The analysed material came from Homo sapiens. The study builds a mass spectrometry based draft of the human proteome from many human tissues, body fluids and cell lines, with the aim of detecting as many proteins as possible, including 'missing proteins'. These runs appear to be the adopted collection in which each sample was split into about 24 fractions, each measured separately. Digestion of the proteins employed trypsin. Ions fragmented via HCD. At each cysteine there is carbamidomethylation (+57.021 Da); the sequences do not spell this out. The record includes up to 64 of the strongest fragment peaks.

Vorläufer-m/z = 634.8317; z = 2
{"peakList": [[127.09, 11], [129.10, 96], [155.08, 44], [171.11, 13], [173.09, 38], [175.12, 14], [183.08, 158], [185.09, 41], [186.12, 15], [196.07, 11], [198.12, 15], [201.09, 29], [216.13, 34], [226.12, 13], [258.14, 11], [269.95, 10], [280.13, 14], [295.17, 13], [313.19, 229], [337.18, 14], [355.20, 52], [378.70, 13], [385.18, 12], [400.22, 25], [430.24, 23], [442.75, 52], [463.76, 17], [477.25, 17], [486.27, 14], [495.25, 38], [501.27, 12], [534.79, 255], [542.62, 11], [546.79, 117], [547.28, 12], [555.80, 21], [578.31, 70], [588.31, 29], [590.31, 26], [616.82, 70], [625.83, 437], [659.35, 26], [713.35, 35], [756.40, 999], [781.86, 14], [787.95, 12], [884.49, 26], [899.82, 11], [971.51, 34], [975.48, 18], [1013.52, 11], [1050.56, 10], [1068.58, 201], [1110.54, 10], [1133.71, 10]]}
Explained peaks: y1 +R (175.12), y4 +PAS (430.24), y5 +A (501.27), y6 +S (588.31), y7 +A (659.35), y8 +P (756.40), y8++ (378.70), y9 +K (884.49), y9++ (442.75), y10 +S (971.51), y10++ (486.27), y11 +P (1068.58), y11++ (534.79), y12++ +S (578.31), b2 +[+42.0106]-AS (201.09), y11-H2O (1050.56), b2-H2O (183.08), b3-H2O (280.13), b5-H2O (495.25), a2 (173.09), precursor-H2O++ (625.83), int(SP) (185.09), int(SK-H2O) (198.12), int(SK) (216.13), int(PSK-H2O) (295.17), int(PSK) (313.19), int(SPSK) (400.22)
Shortlist:
#1 [+42.0106]-ASPSKPASAPASR	0.99
Modified residues: acetylation on the N-terminus; Explained intensity: 80%; Protein match: Microtubule-associated protein 4 (MAP4, P27816); Residues: 786-798; Stretches of unproven order: P10-S12